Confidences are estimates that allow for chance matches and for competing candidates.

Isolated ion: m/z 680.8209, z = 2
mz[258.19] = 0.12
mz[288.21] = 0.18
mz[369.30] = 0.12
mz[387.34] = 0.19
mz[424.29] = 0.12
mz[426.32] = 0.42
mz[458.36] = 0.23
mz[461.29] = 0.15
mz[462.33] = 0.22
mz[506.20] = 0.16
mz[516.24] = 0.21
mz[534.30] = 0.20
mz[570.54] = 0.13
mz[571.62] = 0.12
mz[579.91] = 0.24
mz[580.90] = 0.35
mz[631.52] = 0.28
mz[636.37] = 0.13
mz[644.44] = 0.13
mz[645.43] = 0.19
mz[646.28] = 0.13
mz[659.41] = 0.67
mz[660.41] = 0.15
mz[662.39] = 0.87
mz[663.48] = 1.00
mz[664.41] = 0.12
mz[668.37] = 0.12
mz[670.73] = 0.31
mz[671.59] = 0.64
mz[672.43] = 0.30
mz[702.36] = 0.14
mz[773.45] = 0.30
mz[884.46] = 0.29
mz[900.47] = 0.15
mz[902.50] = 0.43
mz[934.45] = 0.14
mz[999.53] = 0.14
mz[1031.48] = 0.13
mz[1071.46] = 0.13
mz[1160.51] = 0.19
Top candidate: TVEEENPTSAQR (99%)
Elemental formula: C54H89N17O24
Calculated monoisotopic mass: 1359.6266 Da
Precursor error: +0.4 ppm
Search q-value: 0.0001
Measured neutral mass: 1359.627 Da
Stretches of unproven order: T1-V2, P7-T8, S9-R12
Fragment matches: y4 461.29; y6 659.41; y7 773.45; y7²⁺ 387.34; y8 902.50; y9 1031.48; y9²⁺ 516.24; y10 1160.51; y10²⁺ 580.90; b6 702.36; b8 900.47; y8-H2O 884.46; precursor-H2O²⁺ 671.59; y6 13C 660.41

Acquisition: The sample derives from Magallana gigas. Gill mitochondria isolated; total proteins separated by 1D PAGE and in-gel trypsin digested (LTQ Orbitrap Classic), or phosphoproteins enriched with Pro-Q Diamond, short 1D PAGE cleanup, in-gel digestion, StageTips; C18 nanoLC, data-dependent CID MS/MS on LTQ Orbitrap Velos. The sample: material: gill mitochondria; extract: phosphoprotein-enriched mitochondrial proteins. Cleaved with trypsin. Fragmentation mode: CID. Fragment tolerance: 0.5 m/z.